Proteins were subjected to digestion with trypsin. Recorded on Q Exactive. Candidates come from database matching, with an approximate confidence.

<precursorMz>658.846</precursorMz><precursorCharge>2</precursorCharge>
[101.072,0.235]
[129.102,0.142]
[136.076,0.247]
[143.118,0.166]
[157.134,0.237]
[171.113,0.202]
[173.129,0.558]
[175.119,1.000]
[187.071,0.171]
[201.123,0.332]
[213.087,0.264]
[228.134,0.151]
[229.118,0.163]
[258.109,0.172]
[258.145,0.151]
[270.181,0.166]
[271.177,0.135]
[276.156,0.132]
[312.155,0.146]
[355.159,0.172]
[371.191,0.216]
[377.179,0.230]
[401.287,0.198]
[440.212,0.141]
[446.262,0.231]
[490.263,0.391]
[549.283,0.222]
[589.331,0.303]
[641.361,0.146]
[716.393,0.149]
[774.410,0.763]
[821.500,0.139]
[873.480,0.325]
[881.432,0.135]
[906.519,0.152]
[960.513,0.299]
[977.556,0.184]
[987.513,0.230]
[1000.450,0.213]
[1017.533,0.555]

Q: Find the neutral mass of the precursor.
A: With 1.00728 as the proton mass, (m/z − 1.00728) × 2 = 1315.677 Da.

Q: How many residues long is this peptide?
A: Residues: 13.

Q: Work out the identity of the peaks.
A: 175.119 (y1 +R); 377.179 (y3 +SD); 490.263 (y4 +L); 589.331 (y5 +V); 774.410 (y7 +NA); 873.480 (y8 +V); 960.513 (y9 +S); 1017.533 (y10 +G); 187.071 (b2 +AD); 258.145 (internal-LGS)

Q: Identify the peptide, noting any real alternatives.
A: ADLGSVNAVLSDR (secure)

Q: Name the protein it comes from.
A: Helicase (FRAAL0248, Q0RU19), residues 749 to 761.

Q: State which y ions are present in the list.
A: y1, y3, y4, y5, y7, y8, y9 and y10.

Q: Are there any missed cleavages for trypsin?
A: No.

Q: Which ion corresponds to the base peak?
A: The annotation at m/z 175.119 is y1, which stands for the last residue (R), charge 1+.